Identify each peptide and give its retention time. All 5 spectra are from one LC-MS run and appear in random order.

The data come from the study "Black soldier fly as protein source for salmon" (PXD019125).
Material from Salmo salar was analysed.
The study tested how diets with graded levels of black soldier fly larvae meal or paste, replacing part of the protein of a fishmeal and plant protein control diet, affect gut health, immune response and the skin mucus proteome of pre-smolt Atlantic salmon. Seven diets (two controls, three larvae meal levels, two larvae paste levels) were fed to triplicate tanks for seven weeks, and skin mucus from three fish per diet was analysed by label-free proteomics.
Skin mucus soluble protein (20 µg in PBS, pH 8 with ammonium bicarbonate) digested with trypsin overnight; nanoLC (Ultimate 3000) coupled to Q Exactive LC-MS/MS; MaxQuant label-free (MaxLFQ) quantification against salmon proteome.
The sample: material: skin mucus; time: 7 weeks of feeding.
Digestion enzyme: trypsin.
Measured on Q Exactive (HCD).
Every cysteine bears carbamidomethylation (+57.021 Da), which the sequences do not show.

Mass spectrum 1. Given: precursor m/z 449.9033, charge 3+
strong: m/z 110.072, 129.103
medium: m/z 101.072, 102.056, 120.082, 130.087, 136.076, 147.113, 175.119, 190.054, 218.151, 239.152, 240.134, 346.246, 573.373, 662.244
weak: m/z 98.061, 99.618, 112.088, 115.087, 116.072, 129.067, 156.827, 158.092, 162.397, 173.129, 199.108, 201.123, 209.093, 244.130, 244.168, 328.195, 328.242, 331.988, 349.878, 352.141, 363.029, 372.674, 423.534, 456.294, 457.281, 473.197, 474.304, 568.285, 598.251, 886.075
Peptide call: [Acetyl]-M[Oxidation]DKNDLVQKAK
Probability correct: 99%
Other contenders: none
Interpreted peaks: 147.113 -> y1 +K, 218.151 -> y2 +A, 346.246 -> y3 +K, 474.304 -> y4 +Q, 573.373 -> y5 +V, 190.054 -> b1 +[Acetyl]-M[Oxidation], 662.244 -> b5, 129.103 -> y1-H2O, 130.087 -> y1-NH3, 201.123 -> y2-NH3, 456.294 -> y4-H2O, 457.281 -> y4-NH3, 598.251 -> b5-CH4SO, 473.197 -> DKND internal, 101.072 -> immonium Q
RT: 15.9 min

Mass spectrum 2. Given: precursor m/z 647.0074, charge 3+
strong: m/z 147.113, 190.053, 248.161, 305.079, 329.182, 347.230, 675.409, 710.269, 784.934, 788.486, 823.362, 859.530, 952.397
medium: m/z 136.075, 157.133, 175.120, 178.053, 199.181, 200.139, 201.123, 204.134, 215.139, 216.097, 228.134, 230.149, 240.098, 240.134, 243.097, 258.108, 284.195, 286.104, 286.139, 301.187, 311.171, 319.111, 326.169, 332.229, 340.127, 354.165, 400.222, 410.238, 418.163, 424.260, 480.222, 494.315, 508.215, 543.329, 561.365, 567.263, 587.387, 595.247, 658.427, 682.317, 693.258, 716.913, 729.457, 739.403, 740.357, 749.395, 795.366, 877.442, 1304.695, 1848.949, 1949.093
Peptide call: [Acetyl]-AEQHSDLEKAINTLVTK
Probability correct: 99%
Other contenders: none
Interpreted peaks: 147.113 -> y1 +K, 248.161 -> y2 +T, 347.230 -> y3 +V, 561.365 -> y5 +TL, 675.409 -> y6 +N, 788.486 -> y7 +I, 859.530 -> y8 +A, 494.315 -> y9 2+ +K, 784.934 -> y14 2+, 243.097 -> b2 +[Acetyl]-AE, 508.215 -> b4 +QH, 595.247 -> b5 +S, 710.269 -> b6 +D, 823.362 -> b7 +L, 952.397 -> b8 +E, 740.357 -> b13 2+, 230.149 -> y2-H2O, 693.258 -> b6-NH3, 567.263 -> b10-H2O 2+, 480.222 -> a4, 795.366 -> a7, 200.139 -> KA internal, 201.123 -> VT internal, 215.139 -> TL internal, 216.097 -> NT internal, 228.134 -> IN internal, 240.098 -> EQ-H2O internal, 258.108 -> EQ internal, 311.171 -> EKA-H2O internal, 329.182 -> EKA internal, 340.127 -> HSD internal, 400.222 -> AINT internal
RT: 43.0 min

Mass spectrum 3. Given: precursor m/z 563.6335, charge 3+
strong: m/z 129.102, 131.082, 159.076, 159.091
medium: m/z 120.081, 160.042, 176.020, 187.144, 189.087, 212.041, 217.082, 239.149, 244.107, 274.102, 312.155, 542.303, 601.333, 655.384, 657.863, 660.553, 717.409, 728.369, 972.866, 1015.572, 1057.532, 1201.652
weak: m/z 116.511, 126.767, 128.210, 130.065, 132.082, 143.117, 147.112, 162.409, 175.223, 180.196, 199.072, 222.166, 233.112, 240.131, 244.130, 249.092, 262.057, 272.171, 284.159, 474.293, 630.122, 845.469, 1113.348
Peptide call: SADTLWGIQKDLKDV
Probability correct: 99%
Other contenders: none
Interpreted peaks: 233.112 -> y2 +DV, 474.293 -> y4 +LK, 717.409 -> y6 +KD, 845.469 -> y7 +Q, 1015.572 -> y9 +GI, 1201.652 -> y10 +W, 601.333 -> y10 2+, 657.863 -> y11 2+ +L, 159.076 -> b2 +SA, 274.102 -> b3 +D, 131.082 -> a2, 189.087 -> DT-CO internal, 199.072 -> DT-H2O internal, 217.082 -> DT internal, 244.107 -> WG internal, 244.130 -> KD internal, 159.091 -> immonium W
RT: 43.2 min

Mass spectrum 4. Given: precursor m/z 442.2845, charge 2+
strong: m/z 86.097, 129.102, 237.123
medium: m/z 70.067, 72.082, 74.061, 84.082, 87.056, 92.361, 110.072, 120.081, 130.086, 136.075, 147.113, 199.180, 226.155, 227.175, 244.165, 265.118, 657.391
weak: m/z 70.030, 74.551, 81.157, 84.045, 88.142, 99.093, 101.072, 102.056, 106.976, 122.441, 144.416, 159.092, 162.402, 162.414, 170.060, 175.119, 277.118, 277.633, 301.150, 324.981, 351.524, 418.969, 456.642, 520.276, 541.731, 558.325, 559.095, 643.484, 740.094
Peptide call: ILVSNLPK
Probability correct: 95%
Other contenders: none
Interpreted peaks: 147.113 -> y1 +K, 244.165 -> y2 +P, 558.325 -> y5 +SNL, 657.391 -> y6 +V, 227.175 -> b2 +IL, 129.102 -> y1-H2O, 130.086 -> y1-NH3, 226.155 -> y2-H2O, 199.180 -> a2, 301.150 -> VSN internal, 70.067 -> immonium P, 72.082 -> immonium V, 84.082 -> immonium K-NH3, 86.097 -> immonium L/I, 87.056 -> immonium N
RT: 27.5 min

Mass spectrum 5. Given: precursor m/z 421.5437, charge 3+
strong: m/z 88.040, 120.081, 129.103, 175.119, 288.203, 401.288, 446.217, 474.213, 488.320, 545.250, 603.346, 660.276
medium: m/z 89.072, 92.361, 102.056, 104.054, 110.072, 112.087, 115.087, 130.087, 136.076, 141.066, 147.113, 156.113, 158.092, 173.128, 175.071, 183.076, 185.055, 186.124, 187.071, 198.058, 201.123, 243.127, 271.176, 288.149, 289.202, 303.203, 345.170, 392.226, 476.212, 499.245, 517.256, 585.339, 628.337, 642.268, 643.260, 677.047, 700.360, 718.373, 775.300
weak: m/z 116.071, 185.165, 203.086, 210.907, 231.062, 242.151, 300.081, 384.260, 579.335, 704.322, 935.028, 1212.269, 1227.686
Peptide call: RMGEADDSLLR
Probability correct: 99%
Other contenders: none
Interpreted peaks: 175.119 -> y1 +R, 288.203 -> y2 +L, 401.288 -> y3 +L, 488.320 -> y4 +S, 603.346 -> y5 +D, 718.373 -> y6 +D, 288.149 -> b2 +RM, 345.170 -> b3 +G, 474.213 -> b4 +E, 545.250 -> b5 +A, 660.276 -> b6 +D, 775.300 -> b7 +D, 158.092 -> y1-NH3, 271.176 -> y2-NH3, 384.260 -> y3-NH3, 585.339 -> y5-H2O, 700.360 -> y6-H2O, 642.268 -> b6-H2O, 446.217 -> a4, 517.256 -> a5, 173.128 -> SL-CO internal, 187.071 -> GE internal, 201.123 -> SL internal, 231.062 -> DD internal, 88.040 -> immonium D, 102.056 -> immonium E, 104.054 -> immonium M, 112.087 -> immonium R-NH3
RT: 22.1 min